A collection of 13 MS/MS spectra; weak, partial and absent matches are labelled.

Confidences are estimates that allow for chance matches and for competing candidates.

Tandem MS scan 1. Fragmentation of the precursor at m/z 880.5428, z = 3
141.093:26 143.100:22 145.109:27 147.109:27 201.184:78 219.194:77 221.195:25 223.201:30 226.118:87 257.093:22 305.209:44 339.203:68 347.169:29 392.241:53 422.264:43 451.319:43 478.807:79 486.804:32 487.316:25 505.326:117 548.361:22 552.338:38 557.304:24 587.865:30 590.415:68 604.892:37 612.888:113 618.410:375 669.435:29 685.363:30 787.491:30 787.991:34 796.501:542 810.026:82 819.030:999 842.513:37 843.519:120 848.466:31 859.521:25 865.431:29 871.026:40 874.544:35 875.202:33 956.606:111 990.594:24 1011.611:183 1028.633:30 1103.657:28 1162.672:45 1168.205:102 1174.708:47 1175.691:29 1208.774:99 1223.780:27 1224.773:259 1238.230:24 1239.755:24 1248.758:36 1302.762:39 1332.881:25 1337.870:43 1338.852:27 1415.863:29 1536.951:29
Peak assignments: 451.319 = y1 +K[iTRAQ8plex], 1224.773 = y5, 612.888 = y5²⁺, 1337.870 = y6 +L, 669.435 = y6²⁺, 1536.951 = y8 +AQ, 842.513 = y9²⁺ +F, 1011.611 = y12²⁺ +PQI, 392.241 = b1 +[iTRAQ8plex]-S, 505.326 = b2 +L, 618.410 = b3 +L, 843.519 = b5 +PQ, 956.606 = b6 +I, 1103.657 = b7 +F, 1174.708 = b8 +A, 1302.762 = b9 +Q, 1415.863 = b10 +L, 487.316 = b2-H2O, 590.415 = a3, 874.544 = p-H2O³⁺, 339.203 = int. LPQ, 347.169 = int. FAQ, 557.304 = int. PQIFA, 685.363 = int. PQIFAQ, 305.209 = intact tag
Top candidate: [iTRAQ8plex]-SLLPQIFAQLP[Oxidation]VEK[iTRAQ8plex]K[iTRAQ8plex]
Probability correct: 0.70
Lower-ranked matches: another sequence or form, 0.30

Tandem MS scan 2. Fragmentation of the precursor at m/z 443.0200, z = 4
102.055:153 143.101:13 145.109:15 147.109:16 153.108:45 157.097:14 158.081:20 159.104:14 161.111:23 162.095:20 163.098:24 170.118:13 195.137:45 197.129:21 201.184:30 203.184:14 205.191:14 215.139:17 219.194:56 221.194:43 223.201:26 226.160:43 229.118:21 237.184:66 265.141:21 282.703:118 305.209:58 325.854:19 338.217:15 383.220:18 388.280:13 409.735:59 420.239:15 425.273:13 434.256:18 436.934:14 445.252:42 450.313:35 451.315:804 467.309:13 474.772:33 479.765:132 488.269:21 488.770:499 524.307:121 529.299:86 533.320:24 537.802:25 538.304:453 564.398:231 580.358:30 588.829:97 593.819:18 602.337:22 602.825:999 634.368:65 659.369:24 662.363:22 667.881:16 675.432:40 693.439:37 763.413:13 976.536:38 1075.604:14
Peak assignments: 451.315 = y1 +K[iTRAQ8plex], 226.160 = y1²⁺, 564.398 = y2 +L, 282.703 = y2²⁺, 693.439 = y3 +E, 434.256 = b1 +[iTRAQ8plex]-E, 409.735 = b4²⁺ +RLD, 445.252 = b5²⁺ +A, 976.536 = b6 +S, 488.770 = b6²⁺, 1075.604 = b7 +V, 538.304 = b7²⁺, 602.825 = b8²⁺ +E, 659.369 = b9²⁺ +L, 338.217 = y3-H2O²⁺, 524.307 = y7-H2O²⁺, 479.765 = b6-H2O²⁺, 529.299 = b7-H2O²⁺, 593.819 = b8-H2O²⁺, 675.432 = a3, 229.118 = int. LD, 102.055 = imm E, 305.209 = intact tag
Top candidate: [iTRAQ8plex]-ERLDASVELK[iTRAQ8plex] picked at isotope +1
Probability correct: 0.99

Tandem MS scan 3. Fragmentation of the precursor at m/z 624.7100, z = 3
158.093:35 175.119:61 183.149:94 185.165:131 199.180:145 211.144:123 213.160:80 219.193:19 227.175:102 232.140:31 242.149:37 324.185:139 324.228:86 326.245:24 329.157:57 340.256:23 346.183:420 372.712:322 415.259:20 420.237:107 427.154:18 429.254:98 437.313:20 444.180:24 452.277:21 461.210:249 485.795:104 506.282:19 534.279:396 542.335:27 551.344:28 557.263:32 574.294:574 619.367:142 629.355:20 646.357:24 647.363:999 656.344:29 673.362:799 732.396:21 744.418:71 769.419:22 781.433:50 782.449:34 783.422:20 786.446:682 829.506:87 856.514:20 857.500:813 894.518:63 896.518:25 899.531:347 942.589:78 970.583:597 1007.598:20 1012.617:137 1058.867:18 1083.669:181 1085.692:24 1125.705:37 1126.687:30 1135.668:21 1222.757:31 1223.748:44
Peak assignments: 175.119 = y1 +R, 232.140 = y2 +G, 346.183 = y3 +N, 461.210 = y4 +D, 574.294 = y5 +I, 673.362 = y6 +V, 786.446 = y7 +I, 899.531 = y8 +I, 1012.617 = y9 +L, 1125.705 = y10 +L, 1222.757 = y11 +P, 420.237 = b1 +[iTRAQ8plex]-D, 534.279 = b2 +N, 647.363 = b3 +L, 744.418 = b4 +P, 857.500 = b5 +L, 970.583 = b6 +L, 1083.669 = b7 +I, 158.093 = y1-NH3, 329.157 = y3-NH3, 444.180 = y4-NH3, 557.263 = y5-NH3, 769.419 = y7-NH3, 629.355 = b3-H2O, 506.282 = a2, 619.367 = a3, 829.506 = a5, 942.589 = a6, 183.149 = int. LP-CO, 185.165 = int. IV-CO, 199.180 = int. LL-CO, 211.144 = int. LP, 213.160 = int. IV, 227.175 = int. LL, 324.228 = int. LPL, 326.245 = int. IIV, 437.313 = int. LPLL
Top candidate: [iTRAQ8plex]-DNLPLLIIVIDNGR picked at isotope +3
Probability correct: 0.99

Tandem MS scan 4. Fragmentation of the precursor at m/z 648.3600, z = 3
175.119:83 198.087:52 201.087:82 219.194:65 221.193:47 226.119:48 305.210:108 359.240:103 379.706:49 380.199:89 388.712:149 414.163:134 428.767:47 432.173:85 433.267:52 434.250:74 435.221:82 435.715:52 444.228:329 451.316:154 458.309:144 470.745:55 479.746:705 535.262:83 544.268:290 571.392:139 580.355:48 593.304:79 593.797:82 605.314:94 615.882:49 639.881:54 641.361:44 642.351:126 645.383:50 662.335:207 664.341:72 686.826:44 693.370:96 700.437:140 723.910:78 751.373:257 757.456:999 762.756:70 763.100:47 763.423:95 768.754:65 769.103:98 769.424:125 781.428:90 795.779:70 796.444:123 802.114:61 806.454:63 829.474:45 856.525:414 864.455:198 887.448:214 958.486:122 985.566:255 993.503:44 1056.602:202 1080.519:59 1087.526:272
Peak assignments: 175.119 = y1 +R, 359.240 = y3 +AI, 458.309 = y4 +V, 571.392 = y5 +L, 700.437 = y6 +E, 757.456 = y7 +G, 856.525 = y8 +V, 428.767 = y8²⁺, 985.566 = y9 +E, 1056.602 = y10 +A, 641.361 = y12²⁺ +PQ, 433.267 = b1 +[iTRAQ8plex]-Q, 605.314 = b3 +GN[Deamidated], 662.335 = b4 +G, 887.448 = b6 +PQ, 958.486 = b7 +A, 1087.526 = b8 +E, 642.351 = p-H2O³⁺, 201.087 = int. AE, 226.119 = int. PQ, 305.210 = intact tag
Top candidate: [iTRAQ8plex]-QGN[Deamidated]GPQAEVGELVAIR
Probability correct: 0.65
Lower-ranked matches: [iTRAQ8plex]-Q[Deamidated]GNGPQAEVGELVAIR, 0.30

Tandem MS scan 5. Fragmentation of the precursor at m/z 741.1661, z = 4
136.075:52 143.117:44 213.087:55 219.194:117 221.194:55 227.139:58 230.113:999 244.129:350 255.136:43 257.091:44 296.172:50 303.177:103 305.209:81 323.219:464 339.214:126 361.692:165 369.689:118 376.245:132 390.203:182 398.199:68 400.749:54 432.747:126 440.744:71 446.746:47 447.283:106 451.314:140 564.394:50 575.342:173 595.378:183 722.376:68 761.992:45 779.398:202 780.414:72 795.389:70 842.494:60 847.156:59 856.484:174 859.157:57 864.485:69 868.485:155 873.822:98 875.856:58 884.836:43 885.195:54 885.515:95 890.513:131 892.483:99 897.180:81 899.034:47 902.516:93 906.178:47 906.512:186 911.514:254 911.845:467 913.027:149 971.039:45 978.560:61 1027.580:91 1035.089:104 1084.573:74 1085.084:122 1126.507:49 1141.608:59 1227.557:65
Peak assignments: 230.113 = y2 +PN, 376.245 = b1 +[iTRAQ8plex]-A, 447.283 = b2 +A, 575.342 = b3 +Q, 722.376 = b4 +M[Oxidation], 779.398 = b5 +G, 892.483 = b6 +I, 873.822 = b19³⁺, 911.514 = b20³⁺ +I, 213.087 = y2-NH3, 864.485 = a6, 244.129 = int. GVS, 305.209 = intact tag, 911.845 = b20³⁺+i
Top candidate: [iTRAQ8plex]-AAQM[Oxidation]GILALM[Dioxidation]VHEK[iTRAQ8plex]LGVSLIPN
Probability correct: 0.35
Lower-ranked matches: another sequence or form, 0.65

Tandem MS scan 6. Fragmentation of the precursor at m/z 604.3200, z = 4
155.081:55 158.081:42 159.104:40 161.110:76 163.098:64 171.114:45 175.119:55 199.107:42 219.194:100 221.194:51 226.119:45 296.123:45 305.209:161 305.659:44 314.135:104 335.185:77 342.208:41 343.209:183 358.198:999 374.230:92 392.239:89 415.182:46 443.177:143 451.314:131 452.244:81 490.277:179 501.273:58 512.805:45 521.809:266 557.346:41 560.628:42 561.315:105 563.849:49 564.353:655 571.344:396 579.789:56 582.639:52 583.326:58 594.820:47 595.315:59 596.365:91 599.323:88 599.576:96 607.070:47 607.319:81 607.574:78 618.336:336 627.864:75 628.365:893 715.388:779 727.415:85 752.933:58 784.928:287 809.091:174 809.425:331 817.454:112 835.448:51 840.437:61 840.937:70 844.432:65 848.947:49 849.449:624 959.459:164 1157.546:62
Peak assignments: 175.119 = y1 +R, 343.209 = y3 +PA, 490.277 = y4 +F, 561.315 = y5 +A, 618.336 = y6 +G, 715.388 = y7 +P, 358.198 = y7²⁺, 844.432 = y8 +E, 959.459 = y9 +D, 1157.546 = y11 +PT, 452.244 = b1 +[iTRAQ8plex]-M[Oxidation], 521.809 = b4²⁺ +ASK[iTRAQ8plex], 571.344 = b5²⁺ +V, 628.365 = b6²⁺ +N, 727.415 = b8²⁺ +PT, 784.928 = b9²⁺ +D, 849.449 = b10²⁺ +E, 512.805 = b4-H2O²⁺, 840.437 = b10-H2O²⁺, 840.937 = b10-NH3²⁺, 599.323 = p-H2O⁴⁺, 599.576 = p-NH3⁴⁺, 155.081 = int. PG, 171.114 = int. PT-CO, 199.107 = int. PT, 226.119 = int. PGA, 296.123 = int. PTD-H2O, 314.135 = int. PTD, 443.177 = int. PTDE
Top candidate: [iTRAQ8plex]-M[Oxidation]ASK[iTRAQ8plex]VNPTDEPGAFPAR picked at isotope +2
Probability correct: 0.99

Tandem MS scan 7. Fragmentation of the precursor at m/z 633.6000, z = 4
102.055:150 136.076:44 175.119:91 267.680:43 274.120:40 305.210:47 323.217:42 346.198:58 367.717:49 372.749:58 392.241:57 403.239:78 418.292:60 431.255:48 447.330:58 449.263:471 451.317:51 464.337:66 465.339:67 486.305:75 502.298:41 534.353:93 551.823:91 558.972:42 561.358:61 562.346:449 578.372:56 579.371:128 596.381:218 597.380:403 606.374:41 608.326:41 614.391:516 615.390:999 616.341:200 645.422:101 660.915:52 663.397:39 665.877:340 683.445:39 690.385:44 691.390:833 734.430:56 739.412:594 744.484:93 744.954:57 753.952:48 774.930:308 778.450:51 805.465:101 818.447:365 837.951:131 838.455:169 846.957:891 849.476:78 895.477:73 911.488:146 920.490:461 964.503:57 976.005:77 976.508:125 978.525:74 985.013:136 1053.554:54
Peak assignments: 175.119 = y1 +R, 486.305 = y4 +PTI, 551.823 = y9²⁺, 616.341 = y10²⁺ +E, 665.877 = y11²⁺ +V, 739.412 = y12²⁺ +F, 774.930 = y13²⁺ +A, 818.447 = y14²⁺ +S, 846.957 = y15²⁺ +G, 920.490 = y16²⁺ +F, 985.013 = y17²⁺ +E, 392.241 = b1 +[iTRAQ8plex]-S, 449.263 = b2 +G, 562.346 = b3 +I, 691.390 = b4 +E, 838.455 = b5 +F, 895.477 = b6 +G, 1053.554 = b8 +SA, 837.951 = y15-H2O²⁺, 911.488 = y16-H2O²⁺, 976.005 = y17-H2O²⁺, 976.508 = y17-NH3²⁺, 431.255 = b2-H2O, 964.503 = b7-H2O, 534.353 = a3, 663.397 = a4, 102.055 = imm E, 305.210 = intact tag
Top candidate: [iTRAQ8plex]-SGIEFGSAFVEAERLFPTIR picked at isotope +1
Probability correct: 0.99

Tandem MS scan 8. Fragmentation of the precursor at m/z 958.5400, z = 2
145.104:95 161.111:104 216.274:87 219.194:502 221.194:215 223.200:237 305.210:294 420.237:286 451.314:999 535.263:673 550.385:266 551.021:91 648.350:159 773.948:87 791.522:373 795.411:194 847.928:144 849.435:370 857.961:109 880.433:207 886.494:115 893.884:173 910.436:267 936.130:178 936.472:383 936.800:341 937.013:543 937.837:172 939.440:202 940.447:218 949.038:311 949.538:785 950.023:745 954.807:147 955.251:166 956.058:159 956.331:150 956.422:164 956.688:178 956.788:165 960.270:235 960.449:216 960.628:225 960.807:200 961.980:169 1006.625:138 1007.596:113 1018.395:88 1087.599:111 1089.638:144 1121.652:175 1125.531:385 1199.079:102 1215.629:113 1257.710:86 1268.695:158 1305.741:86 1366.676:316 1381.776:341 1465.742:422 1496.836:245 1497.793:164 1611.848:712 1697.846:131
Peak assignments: 451.314 = y1 +K[iTRAQ8plex], 550.385 = y2 +V, 791.522 = y5 +AGI, 1007.596 = y7 +TN[Deamidated], 1121.652 = y8 +N, 1268.695 = y9 +F, 1381.776 = y10 +L, 1496.836 = y11 +D, 420.237 = b1 +[iTRAQ8plex]-D, 535.263 = b2 +D, 648.350 = b3 +L, 795.411 = b4 +F, 1125.531 = b7 +NTN[Deamidated], 1366.676 = b10 +AGI, 1465.742 = b11 +V, 949.538 = p-H2O²⁺, 950.023 = p-NH3²⁺, 305.210 = intact tag
Top candidate: [iTRAQ8plex]-DDLFNTN[Deamidated]AGIVK[iTRAQ8plex]
Probability correct: 0.55
Lower-ranked matches: [iTRAQ8plex]-DDLFN[Deamidated]TNAGIVK[iTRAQ8plex], 0.40

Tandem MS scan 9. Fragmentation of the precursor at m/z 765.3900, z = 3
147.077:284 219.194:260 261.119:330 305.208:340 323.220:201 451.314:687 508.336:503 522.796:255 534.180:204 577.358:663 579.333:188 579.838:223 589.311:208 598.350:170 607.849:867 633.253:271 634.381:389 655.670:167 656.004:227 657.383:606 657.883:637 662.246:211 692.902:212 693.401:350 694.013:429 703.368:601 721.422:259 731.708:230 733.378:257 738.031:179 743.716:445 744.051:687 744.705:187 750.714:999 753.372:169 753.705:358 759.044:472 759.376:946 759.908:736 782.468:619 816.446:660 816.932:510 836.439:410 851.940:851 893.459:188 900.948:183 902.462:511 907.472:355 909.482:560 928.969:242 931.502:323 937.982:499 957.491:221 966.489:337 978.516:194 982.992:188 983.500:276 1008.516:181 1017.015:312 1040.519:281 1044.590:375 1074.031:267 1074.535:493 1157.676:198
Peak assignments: 147.077 = y1 +Q, 261.119 = y2 +N, 851.940 = b13²⁺, 902.462 = b14²⁺ +T, 937.982 = b15²⁺ +A, 966.489 = b16²⁺ +G, 1017.015 = b17²⁺ +T, 1074.031 = b18²⁺ +N, 893.459 = b14-H2O²⁺, 928.969 = b15-H2O²⁺, 957.491 = b16-H2O²⁺, 759.044 = p-H2O³⁺, 759.376 = p-NH3³⁺, 1074.535 = b18²⁺+i
Top candidate: [iTRAQ8plex]-ADVIDRGEGWDLATAGTNQ picked at isotope +1
Probability correct: 0.35
Lower-ranked matches: another sequence or form, 0.65

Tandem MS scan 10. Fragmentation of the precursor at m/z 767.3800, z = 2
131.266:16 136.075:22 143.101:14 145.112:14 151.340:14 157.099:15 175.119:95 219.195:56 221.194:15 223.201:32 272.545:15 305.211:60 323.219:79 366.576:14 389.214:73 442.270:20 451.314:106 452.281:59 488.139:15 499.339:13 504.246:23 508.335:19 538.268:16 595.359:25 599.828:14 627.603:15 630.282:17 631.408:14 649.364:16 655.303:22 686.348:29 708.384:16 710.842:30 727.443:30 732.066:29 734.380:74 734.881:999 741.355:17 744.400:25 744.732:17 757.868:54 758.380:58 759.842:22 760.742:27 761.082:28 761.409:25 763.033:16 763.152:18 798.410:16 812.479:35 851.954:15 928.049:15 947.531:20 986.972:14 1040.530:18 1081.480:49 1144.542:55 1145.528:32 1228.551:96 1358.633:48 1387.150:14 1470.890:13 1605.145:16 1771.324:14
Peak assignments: 175.119 = y1 +R, 389.214 = y3 +VD, 504.246 = y4 +D, 1081.480 = y9, 452.281 = b1 +[iTRAQ8plex]-F, 686.348 = b3 +SM[Oxidation], 1144.542 = b7, 1358.633 = b9 +VD, 734.881 = p-CH4SO²⁺, 757.868 = p-H2O²⁺, 305.211 = intact tag
Top candidate: [iTRAQ8plex]-FSM[Oxidation]LTEDVDR picked at isotope +1
Probability correct: 0.99

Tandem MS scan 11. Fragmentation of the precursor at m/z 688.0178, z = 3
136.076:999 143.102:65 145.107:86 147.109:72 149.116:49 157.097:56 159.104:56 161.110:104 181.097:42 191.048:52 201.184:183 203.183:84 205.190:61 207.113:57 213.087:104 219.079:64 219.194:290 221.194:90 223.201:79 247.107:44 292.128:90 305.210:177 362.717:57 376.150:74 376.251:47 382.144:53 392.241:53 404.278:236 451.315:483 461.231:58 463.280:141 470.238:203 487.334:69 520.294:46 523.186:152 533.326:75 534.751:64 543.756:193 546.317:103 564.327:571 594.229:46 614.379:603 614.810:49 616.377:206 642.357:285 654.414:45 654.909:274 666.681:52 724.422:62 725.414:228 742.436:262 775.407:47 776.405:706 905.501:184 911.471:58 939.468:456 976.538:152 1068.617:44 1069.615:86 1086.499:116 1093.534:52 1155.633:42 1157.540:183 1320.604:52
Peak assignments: 451.315 = y1 +K[iTRAQ8plex], 614.379 = y2 +Y, 742.436 = y3 +Q, 905.501 = y4 +Y, 976.538 = y5 +A, 392.241 = b1 +[iTRAQ8plex]-S, 463.280 = b2 +A, 564.327 = b3 +T, 776.405 = b5 +PD, 939.468 = b6 +Y, 1086.499 = b7 +M[Oxidation], 1157.540 = b8 +A, 1320.604 = b9 +Y, 724.422 = y3-H2O, 725.414 = y3-NH3, 546.317 = b3-H2O, 911.471 = a6, 666.681 = p-CH4SO³⁺, 213.087 = int. PD, 219.079 = int. M[Oxidation]A, 292.128 = int. YQ, 376.150 = int. PDY, 382.144 = int. YM[Oxidation]A, 523.186 = int. PDYM[Oxidation], 136.076 = imm Y, 305.210 = intact tag
Top candidate: [iTRAQ8plex]-SATPDYM[Oxidation]AYQYK[iTRAQ8plex]
Probability correct: 0.99

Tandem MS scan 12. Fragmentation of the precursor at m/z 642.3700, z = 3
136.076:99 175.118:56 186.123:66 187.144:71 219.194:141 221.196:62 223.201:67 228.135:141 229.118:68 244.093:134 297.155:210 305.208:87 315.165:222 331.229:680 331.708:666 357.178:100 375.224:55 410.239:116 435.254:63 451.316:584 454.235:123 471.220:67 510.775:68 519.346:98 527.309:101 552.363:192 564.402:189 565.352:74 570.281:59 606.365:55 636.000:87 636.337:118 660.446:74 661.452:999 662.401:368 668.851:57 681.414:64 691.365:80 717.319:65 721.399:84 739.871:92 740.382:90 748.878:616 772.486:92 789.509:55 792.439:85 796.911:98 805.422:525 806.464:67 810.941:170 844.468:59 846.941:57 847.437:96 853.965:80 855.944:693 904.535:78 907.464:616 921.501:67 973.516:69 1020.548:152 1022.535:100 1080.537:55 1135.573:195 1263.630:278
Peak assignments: 451.316 = y1 +K[iTRAQ8plex], 564.402 = y2 +L, 661.452 = y3 +P, 331.229 = y3²⁺, 789.509 = y4 +Q, 904.535 = y5 +D, 519.346 = b2 +[iTRAQ8plex]-TL, 721.399 = b4 +SD, 792.439 = b5 +A, 907.464 = b6 +D, 1020.548 = b7 +L, 1135.573 = b8 +D, 1263.630 = b9 +Q, 772.486 = y4-NH3, 357.178 = int. LDQ
Top candidate: [iTRAQ8plex]-TLSDADLDQPLK[iTRAQ8plex] picked at isotope +1
Probability correct: 0.99

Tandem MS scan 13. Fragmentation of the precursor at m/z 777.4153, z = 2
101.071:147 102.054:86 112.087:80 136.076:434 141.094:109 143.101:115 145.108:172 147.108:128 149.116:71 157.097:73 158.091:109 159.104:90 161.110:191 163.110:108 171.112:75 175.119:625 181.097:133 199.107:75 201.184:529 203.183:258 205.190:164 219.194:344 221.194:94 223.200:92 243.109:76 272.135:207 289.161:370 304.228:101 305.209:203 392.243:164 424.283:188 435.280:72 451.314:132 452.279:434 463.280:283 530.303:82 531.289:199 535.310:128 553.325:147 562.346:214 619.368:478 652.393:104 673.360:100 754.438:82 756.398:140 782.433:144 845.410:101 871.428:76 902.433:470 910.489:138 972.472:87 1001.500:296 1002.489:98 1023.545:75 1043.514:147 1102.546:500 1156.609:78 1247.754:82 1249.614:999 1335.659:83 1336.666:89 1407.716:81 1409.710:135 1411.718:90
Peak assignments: 175.119 = y1 +R, 289.161 = y2 +N, 531.289 = y4 +LQ[Deamidated], 845.410 = y7 +GQE, 902.433 = y8 +G, 1001.500 = y9 +V, 1102.546 = y10 +T, 452.279 = b1 +[iTRAQ8plex]-F, 553.325 = b2 +T, 652.393 = b3 +V, 1023.545 = b7, 158.091 = y1-NH3, 272.135 = y2-NH3, 424.283 = a1, 243.109 = int. GGQ, 101.071 = imm Q, 102.054 = imm E, 112.087 = imm R-NH3
Top candidate: [iTRAQ8plex]-FTVGGQELQ[Deamidated]NR
Probability correct: 0.98

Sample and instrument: The specimen is from Phaeodactylum tricornutum. Peptides were generated by digestion with trypsin. Instrument | LTQ Orbitrap Velos.